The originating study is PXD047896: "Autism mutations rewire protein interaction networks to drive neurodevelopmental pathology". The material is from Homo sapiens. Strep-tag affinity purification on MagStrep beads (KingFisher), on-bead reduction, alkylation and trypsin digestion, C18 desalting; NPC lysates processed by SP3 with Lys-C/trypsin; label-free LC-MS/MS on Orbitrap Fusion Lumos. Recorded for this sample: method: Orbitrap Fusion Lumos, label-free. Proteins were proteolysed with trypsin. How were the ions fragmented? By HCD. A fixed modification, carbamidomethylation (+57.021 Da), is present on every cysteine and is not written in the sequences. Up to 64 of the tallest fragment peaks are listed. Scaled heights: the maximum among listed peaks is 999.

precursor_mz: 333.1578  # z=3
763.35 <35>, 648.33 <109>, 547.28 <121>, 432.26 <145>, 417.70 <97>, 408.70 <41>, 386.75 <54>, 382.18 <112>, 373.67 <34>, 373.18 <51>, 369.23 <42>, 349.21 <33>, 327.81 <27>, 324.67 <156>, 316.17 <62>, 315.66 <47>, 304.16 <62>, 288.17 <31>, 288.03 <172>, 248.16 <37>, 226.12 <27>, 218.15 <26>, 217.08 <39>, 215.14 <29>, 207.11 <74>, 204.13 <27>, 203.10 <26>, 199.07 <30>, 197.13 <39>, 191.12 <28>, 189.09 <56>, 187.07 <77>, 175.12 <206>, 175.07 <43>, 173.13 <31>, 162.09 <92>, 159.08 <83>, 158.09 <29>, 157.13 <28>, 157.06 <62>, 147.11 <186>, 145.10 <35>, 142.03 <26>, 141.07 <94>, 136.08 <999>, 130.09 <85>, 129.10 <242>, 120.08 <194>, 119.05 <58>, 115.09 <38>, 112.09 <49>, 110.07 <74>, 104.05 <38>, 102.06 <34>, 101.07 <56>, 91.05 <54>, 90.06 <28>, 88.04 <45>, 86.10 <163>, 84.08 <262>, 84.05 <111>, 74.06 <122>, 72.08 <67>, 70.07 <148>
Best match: YADEKSER
Certainty: probable, 95%
Next best: none close
Elemental formula: C41H64N12O17
Mass error: +0.3 ppm
Share of listed intensity explained: 43%
Bond coverage: 5 of 7
Species: Homo sapiens
Peak identities: 175.12 [y1]; 304.16 [y2]; 648.33 [y5]; 324.67 [y5(2+)]; 763.35 [y6]; 382.18 [y6(2+)]; 417.70 [y7(2+)]; 158.09 [y1-NH3]; 315.66 [y5-H2O(2+)]; 408.70 [y7-H2O(2+)]; 207.11 [a2]; 84.05 [imm E-H2O]; 84.08 [imm K-NH3]; 88.04 [imm D]; 102.06 [imm E]; 112.09 [imm R-NH3]; 136.08 [imm Y]